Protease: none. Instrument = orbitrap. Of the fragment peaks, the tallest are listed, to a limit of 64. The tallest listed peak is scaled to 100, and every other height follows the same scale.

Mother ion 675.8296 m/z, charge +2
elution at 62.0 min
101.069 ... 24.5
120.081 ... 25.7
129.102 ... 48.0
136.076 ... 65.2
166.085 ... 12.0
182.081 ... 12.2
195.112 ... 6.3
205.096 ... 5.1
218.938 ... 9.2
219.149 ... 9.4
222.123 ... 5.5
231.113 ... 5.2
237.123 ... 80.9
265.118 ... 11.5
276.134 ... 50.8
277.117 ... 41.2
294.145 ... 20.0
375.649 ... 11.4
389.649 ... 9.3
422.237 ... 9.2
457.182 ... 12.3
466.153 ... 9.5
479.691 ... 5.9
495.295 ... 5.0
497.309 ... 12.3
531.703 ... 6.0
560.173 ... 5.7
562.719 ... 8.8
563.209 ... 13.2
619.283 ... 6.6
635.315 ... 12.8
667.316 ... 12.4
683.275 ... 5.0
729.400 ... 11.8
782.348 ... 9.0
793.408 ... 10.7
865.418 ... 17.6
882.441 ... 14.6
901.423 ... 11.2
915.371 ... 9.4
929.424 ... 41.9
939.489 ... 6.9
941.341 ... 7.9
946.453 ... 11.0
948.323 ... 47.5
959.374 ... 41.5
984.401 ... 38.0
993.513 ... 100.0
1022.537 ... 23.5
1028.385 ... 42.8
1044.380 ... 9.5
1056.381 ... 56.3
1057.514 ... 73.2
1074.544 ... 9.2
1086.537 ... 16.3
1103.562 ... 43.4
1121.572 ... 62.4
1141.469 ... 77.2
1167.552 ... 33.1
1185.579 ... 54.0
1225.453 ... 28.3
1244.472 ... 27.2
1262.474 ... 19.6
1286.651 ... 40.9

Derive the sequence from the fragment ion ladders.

Precursor neutral mass is 1349.645 Da (m/z 675.8296, charge state 2+).

y ladder (C-terminus first), start = water + proton (19.018):
y1 166.085: +147.067 = F
y2 294.145: +128.060 = Q
y3 422.237: +128.092 = K
y? 939.489: +517.252 = an open gap
y? 1086.537: +147.048 = M(+15.99)
Delta mass, final y ion to intact peptide (MH+): 264.11 = perhaps T + Y (order unknown)

From the N-terminus, the b series, with one proton (1.007) as its origin:
b2 265.118: +264.111 = perhaps T + Y (order unknown)
b? 683.275: +418.157 = an open gap
b? 782.348: +99.073 = V
b? 929.424: +147.076 = F
b? 1057.514: +128.090 = K
b? 1185.579: +128.065 = Q
The last b ion falls 147.06 short of MH+ minus water, which corresponds to F

From b 683.275, y 939.489 and the neutral mass: 271.10 = an open gap

From these steps alone: <gap 264.111>M[+15.9949]<gap 271.10>VFKQF.

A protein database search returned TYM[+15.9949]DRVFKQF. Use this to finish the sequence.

The gap of 264.111 is TY, calculated 264.111.
The gap of 271.10 is DR, calculated 271.128.
Its calculated mass is 1349.644 Da, and the precursor gives 1349.645.

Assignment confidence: 0.99
Peak annotations: 993.51 [b8-CH4SO] | 237.12 [a2] | 1057.51 [b8] | 136.08 [imm Y] | 1121.57 [b9-CH4SO] | 1185.58 [b9] | 276.13 [y2-H2O] | 929.42 [b7] | 277.12 [y2-NH3] | 1167.55 [b9-H2O] | 120.08 [imm F] | 1022.54 [y8-CH4SO] | 294.15 [y2] | 865.42 [b7-CH4SO] | 1086.54 [y8] | 667.32 [precursor-NH3++] | 166.09 [y1] | 265.12 [b2] | 901.42 [a7] | 422.24 [y3] | 782.35 [b6] | 939.49 [y7] | 619.28 [b5-CH4SO] | 683.28 [b5]